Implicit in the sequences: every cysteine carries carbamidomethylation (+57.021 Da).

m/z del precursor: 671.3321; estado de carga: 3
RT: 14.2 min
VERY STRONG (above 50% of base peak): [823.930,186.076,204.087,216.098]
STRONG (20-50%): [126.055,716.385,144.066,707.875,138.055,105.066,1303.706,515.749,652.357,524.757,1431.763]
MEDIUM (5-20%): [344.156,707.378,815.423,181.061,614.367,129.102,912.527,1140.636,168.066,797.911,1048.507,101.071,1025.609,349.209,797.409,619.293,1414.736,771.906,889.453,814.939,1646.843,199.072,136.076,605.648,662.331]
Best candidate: SQQYDLNALHKTTK and O-linked sugar of composition HexNAc1Hex1 (+365.132 Da), position not fixed by the fragments
Confidence: 90%
Alternatives: nothing close
Measured neutral mass: 2010.974 Da
Fragment ions:
- 349.209: y3 +TTK
- 614.367: y5 +HK
- 912.527: y8 +NAL
- 1025.609: y9 +L
- 1140.636: y10 +D
- 1303.706: y11 +Y
- 652.357: y11 2+
- 1431.763: y12 +Q
- 716.385: y12 2+
- 216.098: b2 +SQ
- 344.156: b3 +Q
- 129.102: y1-H2O
- 1414.736: y12-NH3
- 707.378: y12-H2O 2+
- 707.875: y12-NH3 2+
- 771.906: y13-NH3 2+
- 199.072: b2-NH3
- 138.055: HexNAc fragment
- 144.066: HexNAc fragment
- 168.066: HexNAc-2H2O
- 186.076: HexNAc-H2O
- 204.087: HexNAc
- 823.930: Y0 2+
- 1646.843: Y0
- 101.071: immonium Q
- 136.076: immonium Y

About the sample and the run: The sample material stems from Homo sapiens. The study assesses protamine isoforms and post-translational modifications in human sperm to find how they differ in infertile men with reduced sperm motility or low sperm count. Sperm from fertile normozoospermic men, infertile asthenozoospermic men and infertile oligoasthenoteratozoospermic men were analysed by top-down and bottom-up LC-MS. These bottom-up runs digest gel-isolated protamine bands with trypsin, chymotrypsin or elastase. The sample: material: sperm; extract: acid-extracted protamines, gel bands of protamine 1 and 2. Cleaved with trypsin. The instrument in this experiment was Orbitrap Fusion Lumos.